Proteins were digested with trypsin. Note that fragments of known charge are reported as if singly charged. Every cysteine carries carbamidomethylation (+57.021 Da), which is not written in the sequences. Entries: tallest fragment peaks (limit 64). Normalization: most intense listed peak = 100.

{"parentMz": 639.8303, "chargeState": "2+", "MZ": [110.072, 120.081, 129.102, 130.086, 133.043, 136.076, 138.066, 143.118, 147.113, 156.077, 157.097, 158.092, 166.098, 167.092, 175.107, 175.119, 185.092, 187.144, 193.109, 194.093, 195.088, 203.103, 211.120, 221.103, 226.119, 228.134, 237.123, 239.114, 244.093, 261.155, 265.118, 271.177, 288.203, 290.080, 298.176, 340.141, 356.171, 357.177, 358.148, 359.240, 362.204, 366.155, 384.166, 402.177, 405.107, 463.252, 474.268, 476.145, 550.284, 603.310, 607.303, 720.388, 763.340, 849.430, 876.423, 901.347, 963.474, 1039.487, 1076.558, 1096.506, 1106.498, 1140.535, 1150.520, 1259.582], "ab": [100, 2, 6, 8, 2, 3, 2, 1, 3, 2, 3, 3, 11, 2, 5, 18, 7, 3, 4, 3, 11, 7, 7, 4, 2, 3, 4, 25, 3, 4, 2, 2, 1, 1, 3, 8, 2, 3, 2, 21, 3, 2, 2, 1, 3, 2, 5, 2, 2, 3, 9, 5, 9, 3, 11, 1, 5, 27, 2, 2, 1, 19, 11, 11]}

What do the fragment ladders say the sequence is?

The neutral mass is 1277.646 Da for the 2+ precursor at m/z 639.8303.

y series | from C-terminus | start H2O + H+ (19.018):
y1 147.113: +128.095 = K
y2 261.155: +114.042 = N
y3 362.204: +101.049 = T
y4 463.252: +101.048 = T
y5 550.284: +87.032 = S
y6 607.303: +57.019 = G
y7 720.388: +113.085 = L/I
y8 849.430: +129.042 = E
y9 963.474: +114.044 = N
y10 1076.558: +113.084 = L/I
From the last y ion to the intact peptide (MH+): 202.10 = a gap that could be A + M, or T + T

Reading, N- to C-terminus: <gap 202.10>LNELGSTTNK (unresolved stretches are given as masses). L is written for L/I.

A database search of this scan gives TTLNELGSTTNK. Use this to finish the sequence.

The gap of 202.10 is TT, calculated 202.095.
The whole peptide comes to 1277.646 Da, against 1277.646 measured.

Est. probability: 99%
Fragment matches: 129.102 y1-H2O | 130.086 y1-NH3 | 147.113 y1 | 175.107 a2 | 185.092 b2-H2O | 203.103 b2 | 261.155 y2 | 298.176 b3-H2O | 362.204 y3 | 463.252 y4 | 550.284 y5 | 607.303 y6 | 720.388 y7 | 849.430 y8 | 963.474 y9 | 1076.558 y10